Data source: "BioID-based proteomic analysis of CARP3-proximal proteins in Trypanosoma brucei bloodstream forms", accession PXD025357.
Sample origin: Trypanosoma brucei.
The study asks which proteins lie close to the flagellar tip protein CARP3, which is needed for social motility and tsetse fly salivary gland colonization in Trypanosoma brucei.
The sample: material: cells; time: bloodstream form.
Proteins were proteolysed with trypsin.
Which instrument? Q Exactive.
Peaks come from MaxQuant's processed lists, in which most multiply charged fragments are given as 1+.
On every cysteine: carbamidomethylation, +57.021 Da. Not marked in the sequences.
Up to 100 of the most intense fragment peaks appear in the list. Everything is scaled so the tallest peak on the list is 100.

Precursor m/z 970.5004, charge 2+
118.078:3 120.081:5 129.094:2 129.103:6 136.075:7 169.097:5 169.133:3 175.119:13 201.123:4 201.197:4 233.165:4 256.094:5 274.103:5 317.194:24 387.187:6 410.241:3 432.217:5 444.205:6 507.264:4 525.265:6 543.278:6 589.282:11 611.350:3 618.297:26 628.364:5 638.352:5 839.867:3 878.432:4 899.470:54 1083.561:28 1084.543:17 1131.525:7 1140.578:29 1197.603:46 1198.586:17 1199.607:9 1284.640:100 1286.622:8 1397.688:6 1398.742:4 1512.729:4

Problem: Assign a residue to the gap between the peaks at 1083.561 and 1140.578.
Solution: Here the gap is 57.017, a match for glycine (G) with its residue mass of 57.021.

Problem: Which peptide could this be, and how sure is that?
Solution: VGLGTDISGGPSPAIWDAAR (almost certain)

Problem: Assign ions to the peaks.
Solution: a2 129.103, int. PA 169.097, y1 175.119, int. IS 201.123, int. GTD-H2O 256.094, int. GTD 274.103, y3 317.194, int. LGTD 387.187, b5-H2O 410.241, y4 432.217, b6-H2O 525.265, b6 543.278, y5 618.297, b7-H2O 638.352, y8 899.470, y10 1083.561, y11 1140.578, y12 1197.603, y13 1284.640, y15 1512.729

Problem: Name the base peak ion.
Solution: m/z 1284.640, ion y13, the last 13 residues (SGGPSPAIWDAAR), charge 1+.

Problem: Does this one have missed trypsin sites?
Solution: It has none.